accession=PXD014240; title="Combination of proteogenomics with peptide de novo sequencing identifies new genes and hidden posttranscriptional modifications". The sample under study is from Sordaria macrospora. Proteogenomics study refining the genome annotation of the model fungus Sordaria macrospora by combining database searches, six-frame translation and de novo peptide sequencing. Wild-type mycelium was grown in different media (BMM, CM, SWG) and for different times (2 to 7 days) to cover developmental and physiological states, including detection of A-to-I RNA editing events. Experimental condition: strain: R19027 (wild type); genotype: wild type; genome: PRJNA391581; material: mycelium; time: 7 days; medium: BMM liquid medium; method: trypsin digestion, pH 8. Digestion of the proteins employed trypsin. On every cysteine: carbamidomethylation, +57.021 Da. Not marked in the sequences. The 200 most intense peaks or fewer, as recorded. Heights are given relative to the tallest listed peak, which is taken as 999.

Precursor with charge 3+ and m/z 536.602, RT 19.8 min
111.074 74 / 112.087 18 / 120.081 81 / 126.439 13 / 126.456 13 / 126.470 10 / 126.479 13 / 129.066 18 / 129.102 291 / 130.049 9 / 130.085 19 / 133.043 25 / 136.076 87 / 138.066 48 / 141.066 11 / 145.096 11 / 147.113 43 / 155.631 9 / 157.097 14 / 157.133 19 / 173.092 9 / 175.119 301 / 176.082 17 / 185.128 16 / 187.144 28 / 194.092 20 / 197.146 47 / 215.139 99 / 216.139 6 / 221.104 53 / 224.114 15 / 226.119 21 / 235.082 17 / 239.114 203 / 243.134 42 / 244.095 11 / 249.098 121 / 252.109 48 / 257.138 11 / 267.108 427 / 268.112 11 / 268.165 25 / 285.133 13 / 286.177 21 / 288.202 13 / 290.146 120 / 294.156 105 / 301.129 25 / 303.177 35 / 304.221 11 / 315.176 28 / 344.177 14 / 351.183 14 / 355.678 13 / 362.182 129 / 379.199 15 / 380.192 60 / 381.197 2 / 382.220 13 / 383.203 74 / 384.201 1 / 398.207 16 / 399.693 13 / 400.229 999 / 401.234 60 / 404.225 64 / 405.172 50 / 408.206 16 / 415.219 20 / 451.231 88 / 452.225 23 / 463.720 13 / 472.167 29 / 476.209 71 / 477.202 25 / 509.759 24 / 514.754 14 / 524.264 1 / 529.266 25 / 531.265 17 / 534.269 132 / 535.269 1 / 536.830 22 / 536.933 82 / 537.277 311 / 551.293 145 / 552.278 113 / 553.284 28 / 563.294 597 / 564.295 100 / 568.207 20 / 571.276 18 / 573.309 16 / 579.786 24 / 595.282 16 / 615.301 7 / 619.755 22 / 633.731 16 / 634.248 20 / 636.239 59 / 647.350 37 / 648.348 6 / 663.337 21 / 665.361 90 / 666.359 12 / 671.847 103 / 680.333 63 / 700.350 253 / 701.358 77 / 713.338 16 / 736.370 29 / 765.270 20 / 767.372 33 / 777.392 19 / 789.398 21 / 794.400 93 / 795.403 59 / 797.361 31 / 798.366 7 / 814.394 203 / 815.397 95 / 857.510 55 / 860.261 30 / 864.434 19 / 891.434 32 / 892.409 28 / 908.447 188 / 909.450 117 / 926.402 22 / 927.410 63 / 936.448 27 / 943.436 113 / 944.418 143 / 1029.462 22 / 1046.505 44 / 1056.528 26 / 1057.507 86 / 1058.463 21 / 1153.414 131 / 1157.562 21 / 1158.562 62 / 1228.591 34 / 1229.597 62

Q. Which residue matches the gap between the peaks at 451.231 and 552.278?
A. The match is threonine (T): gap 101.047, residue mass 101.048.

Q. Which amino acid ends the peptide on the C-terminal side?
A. Arginine (R)

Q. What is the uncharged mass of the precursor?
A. The value is 1606.784 Da, the product of (m/z − 1.00728) and 3.

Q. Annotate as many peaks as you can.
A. 112.087 [immonium R-NH3], 136.076 [immonium Y], 145.096 [internal AT-CO], 157.133 [internal LA-CO], 173.092 [internal AT], 175.119 [y1+], 185.128 [internal LA], 187.144 [internal TL-CO], 215.139 [internal TL], 224.114 [internal NH-CO], 226.119 [b4++], 239.114 [a2+], 243.134 [internal EL], 249.098 [b2-H2O+], 252.109 [internal NH], 267.108 [b2+], 268.112 [b2+ M+1], 268.165 [internal LAT-H2O], 286.177 [internal LAT], 301.129 [internal HY], 303.177 [y2+], 362.182 [b3-H2O+], 380.192 [b3+], 381.197 [b3+ M+1], 382.220 [y3-H2O+], 383.203 [y3-NH3+], 400.229 [y3+], 401.234 [y3+ M+1], 415.219 [internal ELAT], 451.231 [b4+], 534.269 [b5-H2O+], 535.269 [b5-H2O+ M+1], 552.278 [b5+], 553.284 [b5+ M+1], 563.294 [y4+], 564.295 [y4+ M+1], 647.350 [b6-H2O+], 648.348 [b6-H2O+ M+1], 665.361 [b6+], 666.359 [b6+ M+1], 700.350 [y5+], 701.358 [y5+ M+1], 794.400 [b7+], 795.403 [b7+ M+1], 797.361 [y6-NH3+], 798.366 [y6-NH3+ M+1], 814.394 [y6+], 815.397 [y6+ M+1], 908.447 [b8+], 909.450 [b8+ M+1], 926.402 [y7-NH3+], 943.436 [y7+], 1056.528 [y8+], 1157.562 [y9+]

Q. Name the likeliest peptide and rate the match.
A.
1. HELATLENHYPQR | 99%
Likely co-fragmented peptide: LKPSNGDESEFTQR [z=3] - 404.225 [y3+], 551.293 [y4+], 680.333 [y5+], 767.372 [y6+]